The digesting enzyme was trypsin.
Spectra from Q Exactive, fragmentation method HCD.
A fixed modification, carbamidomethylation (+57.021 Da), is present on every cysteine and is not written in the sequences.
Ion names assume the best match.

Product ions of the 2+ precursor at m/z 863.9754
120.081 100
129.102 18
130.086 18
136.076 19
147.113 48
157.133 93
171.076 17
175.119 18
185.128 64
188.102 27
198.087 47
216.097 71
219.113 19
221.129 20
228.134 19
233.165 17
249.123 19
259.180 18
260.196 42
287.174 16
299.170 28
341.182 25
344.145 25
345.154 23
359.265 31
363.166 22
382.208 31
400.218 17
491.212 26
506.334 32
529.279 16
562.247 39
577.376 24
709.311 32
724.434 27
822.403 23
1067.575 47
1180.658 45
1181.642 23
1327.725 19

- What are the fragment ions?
  * 147.113 = y1 +K
* 260.196 = y2 +I
* 359.265 = y3 +V
* 506.334 = y4 +F
* 577.376 = y5 +A
* 724.434 = y6 +F
* 1067.575 = y9 +DDL
* 1180.658 = y10 +I
* 1327.725 = y11 +F
* 185.128 = b2 +AL
* 299.170 = b3 +N
* 400.218 = b4 +T
* 129.102 = y1-H2O
* 130.086 = y1-NH3
* 382.208 = b4-H2O
* 529.279 = b5-H2O
* 157.133 = a2
* 188.102 = internal NT-CO
* 198.087 = internal NT-H2O
* 216.097 = internal NT
* 219.113 = internal FA
* 221.129 = internal TF-CO
* 228.134 = internal LN
* 249.123 = internal TF
* 344.145 = internal IDD
* 345.154 = internal NTF-H2O
* 363.166 = internal NTF
* 491.212 = internal FIDD
* 120.081 = imm. F

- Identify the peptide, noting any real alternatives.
  ALNTFIDDLFAFVIK
Estimated confidence: almost certain

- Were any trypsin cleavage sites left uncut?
  Zero.